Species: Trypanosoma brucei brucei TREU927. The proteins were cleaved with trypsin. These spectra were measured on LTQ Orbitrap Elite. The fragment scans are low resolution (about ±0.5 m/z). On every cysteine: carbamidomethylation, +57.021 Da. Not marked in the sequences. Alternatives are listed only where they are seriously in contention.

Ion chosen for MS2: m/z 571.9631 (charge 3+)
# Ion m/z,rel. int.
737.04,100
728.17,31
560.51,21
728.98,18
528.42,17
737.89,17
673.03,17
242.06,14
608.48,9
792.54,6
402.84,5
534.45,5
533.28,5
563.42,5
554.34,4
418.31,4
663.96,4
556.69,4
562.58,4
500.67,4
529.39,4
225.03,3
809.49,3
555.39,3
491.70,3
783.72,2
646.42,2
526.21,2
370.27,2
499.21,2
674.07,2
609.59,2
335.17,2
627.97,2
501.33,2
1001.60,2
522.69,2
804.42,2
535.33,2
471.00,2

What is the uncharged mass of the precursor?
1712.867 Da, obtained as 3 × (m/z − 1.00728).

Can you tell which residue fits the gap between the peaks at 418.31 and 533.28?
Taking the difference yields 114.97, in agreement with aspartate (D), residue mass 115.03.

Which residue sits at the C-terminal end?
R, that is, arginine.

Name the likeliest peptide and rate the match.
- LQQESKPEQLDSVGR	99%

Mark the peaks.
ion	m/z
b2-17	225.03
b2	242.06
b3	370.27
y4	418.31
b4	499.21
y9(2+)	500.67
y14-18(3+)	528.42
y5	533.28
y11(2+)	608.48
y6	646.42
y12-18(2+)	663.96
y12(2+)	673.03
y13-18(2+)	728.17
y13(2+)	737.04

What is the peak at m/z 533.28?
At m/z 533.28 the ion is y5, which denotes the last 5 residues (DSVGR), charge 1+.